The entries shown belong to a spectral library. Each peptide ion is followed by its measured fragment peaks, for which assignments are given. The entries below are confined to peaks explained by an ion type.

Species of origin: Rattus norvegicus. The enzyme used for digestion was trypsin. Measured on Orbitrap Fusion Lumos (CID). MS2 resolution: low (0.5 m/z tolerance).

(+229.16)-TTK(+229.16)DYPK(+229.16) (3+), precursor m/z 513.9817
1) 376.2 [17] y1 or y4(2+)
2) 452.8 [100] b4(2+)
3) 473.2 [28] y2
4) 474.4 [7] y2 13C
5) 508.0 [51] parent-H2O(3+)
6) 636.3 [31] y3
7) 637.3 [8] y3 13C
Confidence in the match: 99%